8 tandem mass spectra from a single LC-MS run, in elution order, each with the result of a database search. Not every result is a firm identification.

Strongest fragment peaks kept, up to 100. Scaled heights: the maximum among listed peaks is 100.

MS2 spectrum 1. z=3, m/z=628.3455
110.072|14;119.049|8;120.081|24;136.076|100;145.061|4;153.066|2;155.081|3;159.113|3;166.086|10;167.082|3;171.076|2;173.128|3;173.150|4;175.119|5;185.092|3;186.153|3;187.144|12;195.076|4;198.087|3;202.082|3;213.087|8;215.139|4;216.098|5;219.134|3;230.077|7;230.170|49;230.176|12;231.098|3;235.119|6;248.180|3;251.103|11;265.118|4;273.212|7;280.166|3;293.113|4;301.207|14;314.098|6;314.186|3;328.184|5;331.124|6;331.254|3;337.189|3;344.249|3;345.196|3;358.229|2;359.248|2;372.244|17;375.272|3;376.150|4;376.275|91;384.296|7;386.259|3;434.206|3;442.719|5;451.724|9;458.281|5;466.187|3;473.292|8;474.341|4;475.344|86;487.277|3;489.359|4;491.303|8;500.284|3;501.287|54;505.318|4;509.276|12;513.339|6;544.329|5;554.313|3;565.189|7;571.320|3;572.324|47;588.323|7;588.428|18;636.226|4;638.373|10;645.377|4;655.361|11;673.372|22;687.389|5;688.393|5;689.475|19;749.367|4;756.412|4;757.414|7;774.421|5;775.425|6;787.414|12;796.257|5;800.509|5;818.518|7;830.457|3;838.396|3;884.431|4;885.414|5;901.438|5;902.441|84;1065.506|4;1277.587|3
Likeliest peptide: [+229.1629]-AAEATNDYETLVK[+229.1629]
Match confidence: confident, 99%
Elemental formula: C77[13C]8H137N17[15N]2O28 | Mass error: +3.0 ppm | Backbone bonds with an ion: 12 of 12 | Source protein: DNA excision repair protein ERCC-6-like (ERCC6L, Q2NKX8) | Protein's organism: Homo sapiens | Neutral mass: 1882.015 Da
Assignments:
| m/z | ion |
|---|---|
| 136.076 | immonium Y |
| 187.144 | int TL-CO |
| 198.087 | int TN-H2O |
| 202.082 | int ND-CO |
| 213.087 | int ET-H2O |
| 215.139 | int TL |
| 216.098 | int TN |
| 230.077 | int ND |
| 230.170 | intact tag |
| 231.098 | int ET |
| 265.118 | int YE-CO |
| 273.212 | a1 |
| 293.113 | int YE |
| 301.207 | b1 |
| 331.124 | int TND |
| 344.249 | a2 |
| 359.248 | y1-NH3 |
| 372.244 | b2 |
| 376.275 | y1 |
| 473.292 | a3 |
| 475.344 | y2 |
| 501.287 | b3 |
| 544.329 | a4 |
| 554.313 | b4-H2O |
| 572.324 | b4 |
| 588.428 | y3 |
| 645.377 | a5 |
| 655.361 | b5-H2O |
| 673.372 | b5 |
| 689.475 | y4 |
| 787.414 | b6 |
| 800.509 | y5-H2O |
| 818.518 | y5 |
| 884.431 | b7-H2O |
| 885.414 | b7-NH3 |
| 902.441 | b7 |
| 1065.506 | b8 |
| 1277.587 | b10-H2O |

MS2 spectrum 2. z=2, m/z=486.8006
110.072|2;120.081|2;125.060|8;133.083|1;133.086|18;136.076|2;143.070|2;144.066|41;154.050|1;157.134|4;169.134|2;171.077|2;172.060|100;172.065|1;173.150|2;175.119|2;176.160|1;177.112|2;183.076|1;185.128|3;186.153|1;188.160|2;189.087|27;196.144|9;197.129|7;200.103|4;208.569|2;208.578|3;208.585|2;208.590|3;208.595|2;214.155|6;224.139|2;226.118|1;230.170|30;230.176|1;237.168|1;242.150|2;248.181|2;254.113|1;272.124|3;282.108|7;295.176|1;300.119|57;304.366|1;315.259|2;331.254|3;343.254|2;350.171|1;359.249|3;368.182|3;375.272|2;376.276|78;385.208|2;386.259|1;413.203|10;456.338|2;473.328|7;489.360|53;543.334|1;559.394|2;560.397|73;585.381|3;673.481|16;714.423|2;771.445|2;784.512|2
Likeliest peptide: [+42.0106]-EGALALK[+229.1629]
Match confidence: tentative, 50%
Next best: [+42.0106]-EGAALLK[+229.1629] (doubtful, 25%)
Neutral mass: 971.587 Da
Assignments (best match):
| m/z | ion |
|---|---|
| 144.066 | a1 |
| 157.134 | int AL-CO |
| 172.060 | b1 |
| 185.128 | int AL |
| 230.170 | intact tag |
| 242.150 | int GAL |
| 272.124 | a3 |
| 282.108 | b3-H2O |
| 300.119 | b3 |
| 359.249 | y1-NH3 |
| 376.276 | y1 |
| 385.208 | a4 |
| 413.203 | b4 |
| 489.360 | y2 |
| 560.397 | y3 |
| 673.481 | y4 |
| 784.512 | y6-NH3 |

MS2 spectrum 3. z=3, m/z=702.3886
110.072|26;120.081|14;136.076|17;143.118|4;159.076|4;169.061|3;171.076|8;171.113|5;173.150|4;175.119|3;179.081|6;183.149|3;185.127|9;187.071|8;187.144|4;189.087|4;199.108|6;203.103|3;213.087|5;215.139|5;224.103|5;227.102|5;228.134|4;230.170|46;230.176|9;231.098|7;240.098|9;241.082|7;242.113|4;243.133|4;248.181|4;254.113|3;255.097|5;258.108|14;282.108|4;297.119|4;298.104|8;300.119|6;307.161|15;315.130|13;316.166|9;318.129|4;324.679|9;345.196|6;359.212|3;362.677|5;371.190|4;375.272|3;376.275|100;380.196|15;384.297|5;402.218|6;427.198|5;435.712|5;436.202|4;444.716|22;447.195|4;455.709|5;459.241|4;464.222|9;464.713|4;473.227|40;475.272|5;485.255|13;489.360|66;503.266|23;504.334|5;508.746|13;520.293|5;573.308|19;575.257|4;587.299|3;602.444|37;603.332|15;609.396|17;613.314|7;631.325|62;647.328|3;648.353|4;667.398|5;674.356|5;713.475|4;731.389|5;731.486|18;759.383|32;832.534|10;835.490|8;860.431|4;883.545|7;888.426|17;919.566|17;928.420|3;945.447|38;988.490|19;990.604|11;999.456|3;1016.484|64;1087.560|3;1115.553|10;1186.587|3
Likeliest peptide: [+229.1629]-DGTQQEGAVASTELLK[+229.1629]
Match confidence: confident, 99%
Elemental formula: C84[13C]8H155N21[15N]2O32 | Mass error: +1.0 ppm | Backbone bonds with an ion: 15 of 15 | Source protein: Kin of IRRE-like protein 1 (KIRREL1, Q96J84) | Protein's organism: Homo sapiens | Neutral mass: 2104.144 Da
Assignments:
| m/z | ion |
|---|---|
| 143.118 | int AV-CO |
| 159.076 | int GT |
| 169.061 | int EG-H2O |
| 171.076 | int ST-H2O |
| 171.113 | int AV |
| 187.071 | int EG |
| 189.087 | int ST |
| 203.103 | int TE-CO |
| 213.087 | int TE-H2O |
| 215.139 | int EL-CO |
| 228.134 | int GAV |
| 230.170 | intact tag |
| 231.098 | int TE |
| 240.098 | int QE-H2O |
| 243.133 | int EL |
| 258.108 | int QE |
| 297.119 | int QEG-H2O |
| 300.119 | int STE-H2O |
| 315.130 | int QEG |
| 318.129 | int STE |
| 345.196 | b1 |
| 376.275 | y1 |
| 402.218 | b2 |
| 475.272 | a3 |
| 485.255 | b3-H2O |
| 489.360 | y2 |
| 503.266 | b3 |
| 602.444 | y3 |
| 603.332 | a4 |
| 613.314 | b4-H2O |
| 631.325 | b4 |
| 713.475 | y4-H2O |
| 731.389 | a5 |
| 731.486 | y4 |
| 759.383 | b5 |
| 832.534 | y5 |
| 860.431 | a6 |
| 888.426 | b6 |
| 919.566 | y6 |
| 928.420 | b7-NH3 |
| 945.447 | b7 |
| 988.490 | a8 |
| 990.604 | y7 |
| 999.456 | b8-NH3 |
| 1016.484 | b8 |
| 1087.560 | a9 |
| 1115.553 | b9 |
| 1186.587 | b10 |

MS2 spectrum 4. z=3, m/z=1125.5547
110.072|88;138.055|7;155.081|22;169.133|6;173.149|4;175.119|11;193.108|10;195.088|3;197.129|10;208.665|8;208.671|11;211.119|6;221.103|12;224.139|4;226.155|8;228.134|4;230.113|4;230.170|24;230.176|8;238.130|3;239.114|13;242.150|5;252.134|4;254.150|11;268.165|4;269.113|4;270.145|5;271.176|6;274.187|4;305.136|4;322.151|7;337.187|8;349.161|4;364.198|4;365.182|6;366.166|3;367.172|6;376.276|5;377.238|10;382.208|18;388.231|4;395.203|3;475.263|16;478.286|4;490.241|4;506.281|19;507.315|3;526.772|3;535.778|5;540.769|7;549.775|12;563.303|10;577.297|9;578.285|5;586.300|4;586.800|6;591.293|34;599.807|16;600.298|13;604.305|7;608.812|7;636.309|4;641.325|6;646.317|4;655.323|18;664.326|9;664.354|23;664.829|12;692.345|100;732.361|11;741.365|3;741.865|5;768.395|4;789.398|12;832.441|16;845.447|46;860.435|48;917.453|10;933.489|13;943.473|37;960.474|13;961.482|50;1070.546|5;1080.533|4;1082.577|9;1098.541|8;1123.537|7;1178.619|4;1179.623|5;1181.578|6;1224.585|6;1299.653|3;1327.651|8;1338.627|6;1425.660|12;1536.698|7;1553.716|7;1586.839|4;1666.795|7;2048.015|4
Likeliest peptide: [+229.1629]-FEGEPATHTQPGVQLQSNTYDLQESNVR
Match confidence: confident, 99%
Elemental formula: C142[13C]4H225N40[15N]O51 | Mass error: +1.3 ppm | Backbone bonds with an ion: 25 of 27 | Source protein: Septin-6 (SEPTIN6, Q14141) | Protein's organism: Homo sapiens | Neutral mass: 3373.642 Da
Assignments:
| m/z | ion |
|---|---|
| 110.072 | immonium H |
| 155.081 | int PG |
| 175.119 | y1 |
| 211.119 | int TH-CO |
| 221.103 | int TH-H2O |
| 228.134 | int VQ |
| 230.113 | int TQ |
| 230.170 | intact tag |
| 239.114 | int TH |
| 242.150 | int QL |
| 252.134 | int PAT-H2O |
| 254.150 | int PGV |
| 270.145 | int PAT |
| 274.187 | y2 |
| 349.161 | int HTQ-H2O |
| 367.172 | int HTQ |
| 377.238 | b1 |
| 382.208 | int QPGV |
| 388.231 | y3 |
| 475.263 | y4 |
| 478.286 | a2 |
| 506.281 | b2 |
| 540.769 | b8-H2O++ |
| 549.775 | b8++ |
| 563.303 | b3 |
| 586.300 | y5-H2O |
| 591.293 | b9-H2O++ |
| 600.298 | b9++ |
| 604.305 | y5 |
| 636.309 | int PATHTQ |
| 655.323 | b10-H2O++ |
| 664.326 | b10++ |
| 664.354 | a4 |
| 664.829 | b10++ 13C |
| 692.345 | b4 |
| 732.361 | y6 |
| 741.365 | b12++ |
| 741.865 | b12++ 13C |
| 789.398 | b5 |
| 832.441 | a6 |
| 845.447 | y7 |
| 860.435 | b6 |
| 933.489 | a7 |
| 943.473 | b7-H2O |
| 960.474 | y8 |
| 961.482 | b7 |
| 1070.546 | a8 |
| 1080.533 | b8-H2O |
| 1098.541 | b8 |
| 1123.537 | y9 |
| 1181.578 | b9-H2O |
| 1224.585 | y10 |
| 1299.653 | a10 |
| 1327.651 | b10 |
| 1338.627 | y11 |
| 1425.660 | y12 |
| 1536.698 | y13-NH3 |
| 1553.716 | y13 |
| 1666.795 | y14 |
| 2048.015 | y18 |

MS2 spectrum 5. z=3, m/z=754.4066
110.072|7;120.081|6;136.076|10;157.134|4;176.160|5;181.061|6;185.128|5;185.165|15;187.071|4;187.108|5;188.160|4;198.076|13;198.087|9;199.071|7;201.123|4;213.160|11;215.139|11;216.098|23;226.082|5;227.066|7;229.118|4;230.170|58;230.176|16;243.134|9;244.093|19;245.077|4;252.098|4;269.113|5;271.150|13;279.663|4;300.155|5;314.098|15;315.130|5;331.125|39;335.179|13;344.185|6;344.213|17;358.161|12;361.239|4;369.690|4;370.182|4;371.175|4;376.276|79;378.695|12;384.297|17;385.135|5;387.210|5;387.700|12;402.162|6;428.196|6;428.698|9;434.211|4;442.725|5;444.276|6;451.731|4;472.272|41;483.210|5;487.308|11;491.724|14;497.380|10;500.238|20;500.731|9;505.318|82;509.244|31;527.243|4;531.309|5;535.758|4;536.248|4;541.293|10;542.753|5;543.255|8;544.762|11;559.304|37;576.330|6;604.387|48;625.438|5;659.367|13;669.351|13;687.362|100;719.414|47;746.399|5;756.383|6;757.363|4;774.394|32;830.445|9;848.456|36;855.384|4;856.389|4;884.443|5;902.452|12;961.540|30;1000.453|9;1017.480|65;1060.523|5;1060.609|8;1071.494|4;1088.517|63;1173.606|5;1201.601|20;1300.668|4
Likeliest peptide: [+229.1629]-NQSQSQDALVLEDVEK[+229.1629]
Match confidence: confident, 99%
Elemental formula: C90[13C]8H163N23[15N]2O35 | Mass error: +1.2 ppm | Backbone bonds with an ion: 15 of 15 | Source protein: ATP-binding cassette sub-family C member 2 (ABCC2, Q92887) | Protein's organism: Homo sapiens | Neutral mass: 2260.198 Da
Assignments:
| m/z | ion |
|---|---|
| 157.134 | int AL-CO |
| 185.128 | int AL |
| 185.165 | int LV-CO |
| 187.071 | int DA |
| 198.087 | int QS-H2O |
| 201.123 | int VE-CO |
| 213.160 | int LV |
| 215.139 | int LE-CO |
| 216.098 | int QS |
| 227.066 | int ED-H2O |
| 229.118 | int VE |
| 230.170 | intact tag |
| 243.134 | int LE |
| 244.093 | int QD |
| 245.077 | int ED |
| 300.155 | int DAL |
| 315.130 | int QDA |
| 331.125 | int SQD |
| 344.213 | b1 |
| 358.161 | int LED |
| 376.276 | y1 |
| 402.162 | int SQDA |
| 444.276 | a2 |
| 472.272 | b2 |
| 487.308 | y2-H2O |
| 505.318 | y2 |
| 531.309 | a3 |
| 541.293 | b3-H2O |
| 559.304 | b3 |
| 604.387 | y3 |
| 659.367 | a4 |
| 669.351 | b4-H2O |
| 687.362 | b4 |
| 719.414 | y4 |
| 746.399 | a5 |
| 756.383 | b5-H2O |
| 757.363 | b5-NH3 |
| 774.394 | b5 |
| 830.445 | y5-H2O |
| 848.456 | y5 |
| 884.443 | b6-H2O |
| 902.452 | b6 |
| 961.540 | y6 |
| 1000.453 | b7-NH3 |
| 1017.480 | b7 |
| 1060.523 | a8 |
| 1060.609 | y7 |
| 1071.494 | b8-NH3 |
| 1088.517 | b8 |
| 1173.606 | a9 |
| 1201.601 | b9 |
| 1300.668 | b10 |

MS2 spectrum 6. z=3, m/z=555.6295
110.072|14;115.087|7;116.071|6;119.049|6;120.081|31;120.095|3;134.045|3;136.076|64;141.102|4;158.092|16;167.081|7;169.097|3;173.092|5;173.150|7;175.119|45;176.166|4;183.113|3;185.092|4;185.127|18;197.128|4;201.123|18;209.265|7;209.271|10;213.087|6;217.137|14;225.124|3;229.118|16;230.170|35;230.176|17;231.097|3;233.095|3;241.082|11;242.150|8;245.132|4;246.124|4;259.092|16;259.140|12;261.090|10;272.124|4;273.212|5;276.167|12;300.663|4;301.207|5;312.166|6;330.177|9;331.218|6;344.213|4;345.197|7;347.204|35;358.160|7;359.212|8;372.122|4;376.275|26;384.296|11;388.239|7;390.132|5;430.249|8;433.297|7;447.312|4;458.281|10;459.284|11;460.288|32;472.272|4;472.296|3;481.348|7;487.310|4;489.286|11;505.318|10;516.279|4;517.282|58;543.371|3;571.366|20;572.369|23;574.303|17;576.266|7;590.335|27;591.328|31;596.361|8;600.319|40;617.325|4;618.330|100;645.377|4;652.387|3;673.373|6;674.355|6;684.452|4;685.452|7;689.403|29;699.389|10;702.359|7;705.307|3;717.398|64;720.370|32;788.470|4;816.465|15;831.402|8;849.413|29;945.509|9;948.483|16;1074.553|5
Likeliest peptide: [+229.1629]-TGETVVEEMIATR
Match confidence: confident, 99%
Elemental formula: C67[13C]4H122N17[15N]O25S | Mass error: +0.8 ppm | Backbone bonds with an ion: 12 of 12 | Source protein: PHD finger protein 3 (PHF3, Q92576) | Protein's organism: Homo sapiens | Neutral mass: 1663.867 Da
Assignments:
| m/z | ion |
|---|---|
| 158.092 | y1-NH3 |
| 173.092 | int AT |
| 175.119 | y1 |
| 183.113 | int TV-H2O |
| 185.127 | int IA |
| 201.123 | int TV |
| 213.087 | int ET-H2O |
| 217.137 | int MI-CO |
| 229.118 | int VE |
| 230.170 | intact tag |
| 231.097 | int ET |
| 233.095 | int EM-CO |
| 241.082 | int EE-H2O |
| 245.132 | int MI |
| 259.092 | int EE |
| 259.140 | y2-NH3 |
| 261.090 | int EM |
| 276.167 | y2 |
| 330.177 | y3-NH3 |
| 331.218 | b1 |
| 347.204 | y3 |
| 358.160 | int VEE |
| 372.122 | int EEM-H2O |
| 388.239 | b2 |
| 390.132 | int EEM |
| 460.288 | y4 |
| 489.286 | a3 |
| 517.282 | b3 |
| 574.303 | y5-NH3 |
| 590.335 | a4 |
| 591.328 | y5 |
| 600.319 | b4-H2O |
| 618.330 | b4 |
| 689.403 | a5 |
| 699.389 | b5-H2O |
| 702.359 | y6-H2O |
| 717.398 | b5 |
| 720.370 | y6 |
| 788.470 | a6 |
| 816.465 | b6 |
| 831.402 | y7-H2O |
| 849.413 | y7 |
| 945.509 | b7 |
| 948.483 | y8 |
| 1074.553 | b8 |

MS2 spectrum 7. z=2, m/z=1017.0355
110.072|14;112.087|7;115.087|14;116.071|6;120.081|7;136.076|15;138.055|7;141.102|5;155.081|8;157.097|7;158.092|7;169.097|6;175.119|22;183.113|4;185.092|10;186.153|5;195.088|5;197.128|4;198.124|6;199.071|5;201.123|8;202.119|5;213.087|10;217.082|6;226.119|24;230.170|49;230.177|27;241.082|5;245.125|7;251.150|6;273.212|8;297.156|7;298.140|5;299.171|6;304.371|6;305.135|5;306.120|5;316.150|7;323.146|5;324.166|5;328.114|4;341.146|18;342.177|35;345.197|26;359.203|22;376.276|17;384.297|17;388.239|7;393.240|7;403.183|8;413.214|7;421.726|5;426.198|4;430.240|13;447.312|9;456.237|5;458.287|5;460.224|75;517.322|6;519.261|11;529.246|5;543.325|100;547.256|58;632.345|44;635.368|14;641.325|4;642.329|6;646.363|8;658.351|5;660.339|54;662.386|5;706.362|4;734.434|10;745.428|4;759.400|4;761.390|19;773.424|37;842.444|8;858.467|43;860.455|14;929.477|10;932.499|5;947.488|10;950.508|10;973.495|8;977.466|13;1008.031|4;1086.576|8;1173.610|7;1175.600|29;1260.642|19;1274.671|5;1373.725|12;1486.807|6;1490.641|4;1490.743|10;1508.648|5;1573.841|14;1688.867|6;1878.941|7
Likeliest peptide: [+229.1629]-DDSIISSLDVTDIAPSR
Match confidence: confident, 99%
Elemental formula: C83[13C]4H146N21[15N]O33 | Mass error: +1.8 ppm | Backbone bonds with an ion: 15 of 16 | Source protein: DNA repair protein XRCC4 (XRCC4, Q13426) | Protein's organism: Homo sapiens | Neutral mass: 2032.056 Da
Assignments:
| m/z | ion |
|---|---|
| 112.087 | immonium R-NH3 |
| 141.102 | int AP-CO |
| 157.097 | int PS-CO |
| 158.092 | y1-NH3 |
| 169.097 | int AP |
| 175.119 | y1 |
| 183.113 | int SI-H2O |
| 185.092 | int PS |
| 199.071 | int TD-H2O |
| 201.123 | int SI |
| 217.082 | int TD |
| 230.170 | intact tag |
| 245.125 | y2-NH3 |
| 298.140 | int DSI-H2O |
| 316.150 | int DSI |
| 342.177 | y3-NH3 |
| 345.197 | b1 |
| 359.203 | y3 |
| 403.183 | int SSLD |
| 413.214 | y4-NH3 |
| 430.240 | y4 |
| 460.224 | b2 |
| 519.261 | a3 |
| 529.246 | b3-H2O |
| 543.325 | y5 |
| 547.256 | b3 |
| 632.345 | a4 |
| 641.325 | y6-NH3 |
| 642.329 | b4-H2O |
| 658.351 | y6 |
| 660.339 | b4 |
| 745.428 | a5 |
| 759.400 | y7 |
| 773.424 | b5 |
| 842.444 | b6-H2O |
| 858.467 | y8 |
| 860.455 | b6 |
| 929.477 | b7-H2O |
| 947.488 | b7 |
| 973.495 | y9 |
| 1008.031 | prec-H2O++ |
| 1086.576 | y10 |
| 1173.610 | y11 |
| 1175.600 | b9 |
| 1260.642 | y12 |
| 1274.671 | b10 |
| 1373.725 | y13 |
| 1486.807 | y14 |
| 1490.743 | b12 |
| 1573.841 | y15 |
| 1688.867 | y16 |

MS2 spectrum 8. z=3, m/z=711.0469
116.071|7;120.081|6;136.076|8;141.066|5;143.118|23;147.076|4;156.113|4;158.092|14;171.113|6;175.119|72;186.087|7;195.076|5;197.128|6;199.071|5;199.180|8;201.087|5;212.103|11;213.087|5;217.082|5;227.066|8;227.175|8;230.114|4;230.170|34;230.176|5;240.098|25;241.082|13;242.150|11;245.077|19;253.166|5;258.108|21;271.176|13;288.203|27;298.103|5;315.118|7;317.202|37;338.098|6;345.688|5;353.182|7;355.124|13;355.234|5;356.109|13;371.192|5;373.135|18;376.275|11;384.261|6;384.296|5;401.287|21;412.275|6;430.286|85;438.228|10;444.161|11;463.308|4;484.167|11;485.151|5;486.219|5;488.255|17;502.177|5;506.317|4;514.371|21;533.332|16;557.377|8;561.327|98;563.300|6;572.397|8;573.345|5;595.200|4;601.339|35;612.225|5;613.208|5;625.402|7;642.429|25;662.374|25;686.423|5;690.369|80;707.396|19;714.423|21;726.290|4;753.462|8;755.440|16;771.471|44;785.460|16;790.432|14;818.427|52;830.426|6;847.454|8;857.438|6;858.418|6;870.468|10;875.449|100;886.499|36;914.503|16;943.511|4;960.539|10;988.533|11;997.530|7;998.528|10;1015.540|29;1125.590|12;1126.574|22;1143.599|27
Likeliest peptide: [+229.1629]-SLMEQGIQEDEQLLLR
Match confidence: confident, 99%
Elemental formula: C88[13C]4H156N23[15N]O31S | Mass error: -0.2 ppm | Backbone bonds with an ion: 15 of 15 | Source protein: Fermitin family homolog 1 (FERMT1, Q9BQL6) | Protein's organism: Homo sapiens | Neutral mass: 2130.119 Da
Assignments:
| m/z | ion |
|---|---|
| 143.118 | int GI-CO |
| 158.092 | y1-NH3 |
| 171.113 | int GI |
| 175.119 | y1 |
| 186.087 | int QG |
| 199.180 | int LL-CO |
| 217.082 | int ED-CO |
| 227.066 | int ED-H2O |
| 227.175 | int LL |
| 230.114 | int EQ-CO |
| 230.170 | intact tag |
| 240.098 | int EQ-H2O |
| 242.150 | int IQ |
| 245.077 | int ED |
| 258.108 | int EQ |
| 271.176 | y2-NH3 |
| 288.203 | y2 |
| 317.202 | b1 |
| 353.182 | int IQE-H2O |
| 355.124 | int QED-H2O |
| 355.234 | int QLL |
| 371.192 | int IQE |
| 373.135 | int QED |
| 384.261 | y3-NH3 |
| 401.287 | y3 |
| 412.275 | b2-H2O |
| 430.286 | b2 |
| 486.219 | int IQED |
| 502.177 | int QEDE |
| 514.371 | y4 |
| 533.332 | a3 |
| 561.327 | b3 |
| 563.300 | y9-H2O++ |
| 625.402 | y5-NH3 |
| 642.429 | y5 |
| 662.374 | a4 |
| 690.369 | b4 |
| 753.462 | y6-H2O |
| 771.471 | y6 |
| 790.432 | a5 |
| 818.427 | b5 |
| 847.454 | a6 |
| 857.438 | b6-H2O |
| 858.418 | b6-NH3 |
| 875.449 | b6 |
| 886.499 | y7 |
| 960.539 | a7 |
| 988.533 | b7 |
| 997.530 | y8-H2O |
| 1015.540 | y8 |
| 1125.590 | y9-H2O |
| 1126.574 | y9-NH3 |
| 1143.599 | y9 |

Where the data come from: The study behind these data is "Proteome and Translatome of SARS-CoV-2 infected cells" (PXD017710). Organism: Homo sapiens. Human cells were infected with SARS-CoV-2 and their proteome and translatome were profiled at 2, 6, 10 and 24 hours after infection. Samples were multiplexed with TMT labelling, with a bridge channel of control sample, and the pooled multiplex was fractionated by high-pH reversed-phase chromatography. Sample details: run type: fraction series; material: cells; fraction: 2. Protease: trypsin. Which instrument and fragmentation? Q Exactive HF and HCD.